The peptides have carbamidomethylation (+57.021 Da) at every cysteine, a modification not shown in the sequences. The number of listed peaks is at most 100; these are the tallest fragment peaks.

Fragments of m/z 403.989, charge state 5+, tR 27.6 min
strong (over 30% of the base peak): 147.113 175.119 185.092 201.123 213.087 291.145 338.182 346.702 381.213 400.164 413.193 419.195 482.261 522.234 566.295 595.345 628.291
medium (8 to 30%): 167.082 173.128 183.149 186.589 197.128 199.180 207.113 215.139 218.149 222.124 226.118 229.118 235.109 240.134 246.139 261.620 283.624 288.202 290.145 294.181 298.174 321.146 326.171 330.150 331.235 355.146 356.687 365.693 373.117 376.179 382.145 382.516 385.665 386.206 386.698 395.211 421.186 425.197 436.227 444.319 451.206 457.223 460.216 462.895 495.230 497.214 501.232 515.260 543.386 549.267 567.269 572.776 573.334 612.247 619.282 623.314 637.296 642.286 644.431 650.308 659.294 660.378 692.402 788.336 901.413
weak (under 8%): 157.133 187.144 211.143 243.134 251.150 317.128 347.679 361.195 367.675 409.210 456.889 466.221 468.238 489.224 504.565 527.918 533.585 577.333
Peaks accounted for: 175.119 y1 +R; 290.145 y2 +D; 421.186 y3 +M; 522.234 y4 +T; 261.620 y4 2+; 659.294 y5 +H; 330.150 y5 2+; 788.336 y6 +E; 901.413 y7 +I; 451.206 y7 2+; 515.260 y8 2+ +K; 572.776 y9 2+ +D; 637.296 y10 2+ +E; 425.197 y10 3+; 462.895 y11 3+ +I; 501.232 y12 3+ +D; 533.585 y13 3+ +P; 321.146 y5-H2O 2+; 385.665 y6-H2O 2+; 628.291 y10-H2O 2+; 240.134 b2-H2O; 400.164 b3-H2O; 497.214 b4-H2O; 612.247 b5-H2O; 373.117 CPD internal
Ranking:
#1 EKCPDIEDKIEHTMDR (prob. 99%)
PTMs: only the fixed ones; Elemental formula: C82H134N24O31S2; Intensity explained: 26%; Bond coverage: 13 of 15; Protein: Uncharacterized protein (PSYICH_LOCUS2983, A0A9P0CMK9); Position in protein: 59-74; Measured neutral mass: 2014.909 Da
Another precursor seems to contribute: DPITSFK [z=2] - 147.113 y1; 213.087 b2; 294.181 y2; 326.171 b3; 381.213 y3; 482.261 y4; 595.345 y5; 692.402 y6

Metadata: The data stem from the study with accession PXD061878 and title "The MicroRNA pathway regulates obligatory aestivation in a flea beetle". Sample organism: Psylliodes chrysocephalus. Sample conditions: material: whole body, adult females (pool of 4). The protease here was trypsin. The spectra come from Q Exactive, and fragmentation was by HCD.